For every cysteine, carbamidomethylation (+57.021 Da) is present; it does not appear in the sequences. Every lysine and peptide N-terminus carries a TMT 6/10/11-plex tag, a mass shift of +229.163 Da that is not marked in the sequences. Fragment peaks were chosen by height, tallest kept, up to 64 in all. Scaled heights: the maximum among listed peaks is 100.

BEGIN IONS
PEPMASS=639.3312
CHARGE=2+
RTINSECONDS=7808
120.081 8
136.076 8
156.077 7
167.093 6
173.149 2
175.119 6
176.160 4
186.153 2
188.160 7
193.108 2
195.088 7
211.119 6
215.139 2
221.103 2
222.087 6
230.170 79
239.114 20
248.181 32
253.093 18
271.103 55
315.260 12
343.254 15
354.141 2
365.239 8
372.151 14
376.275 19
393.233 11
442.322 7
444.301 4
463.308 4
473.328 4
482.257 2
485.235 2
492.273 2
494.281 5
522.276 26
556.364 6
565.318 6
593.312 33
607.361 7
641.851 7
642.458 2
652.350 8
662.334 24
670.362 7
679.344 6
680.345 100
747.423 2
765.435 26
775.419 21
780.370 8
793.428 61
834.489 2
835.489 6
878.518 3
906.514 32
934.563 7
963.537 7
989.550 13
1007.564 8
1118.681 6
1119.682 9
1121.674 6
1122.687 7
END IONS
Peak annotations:
136.076	immonium Y
211.119	internal-TH-CO
215.139	internal-LT
221.103	internal-TH-H2O
230.170	tag ion
239.114	internal-TH
253.093	y2-H2O+
271.103	y2+
354.141	y3-H2O+
365.239	a1+
372.151	y3+
393.233	b1+
485.235	y4+
494.281	a2+
522.276	b2+
565.318	a3+
593.312	b3+
652.350	a4+
662.334	b4-H2O+
680.345	b4+
765.435	a5+
775.419	b5-H2O+
793.428	b5+
878.518	a6+
906.514	b6+
989.550	b7-H2O+
1007.564	b7+
Match: YEASILTHD (confidence 0.99)
Modifications: only the fixed ones
Monoisotopic mass: 1276.6502 Da
Precursor mass error: -1.9 ppm
Share of listed intensity explained: 70%
Taxon: Homo sapiens
Peptide ends: one end was not made by the enzyme
Residues whose order the peaks leave open: H8-D9

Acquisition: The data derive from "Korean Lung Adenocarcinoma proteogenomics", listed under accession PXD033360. The biological material was derived from Homo sapiens. Sample conditions: material: lung tissue; clinical group: never-smoker lung adenocarcinoma without EGFR or ALK alteration; extract: tryptic peptides, high-pH reversed-phase fraction, global proteome; fraction: 24. Digest: trypsin. Note that the data were acquired on Q Exactive with HCD fragmentation.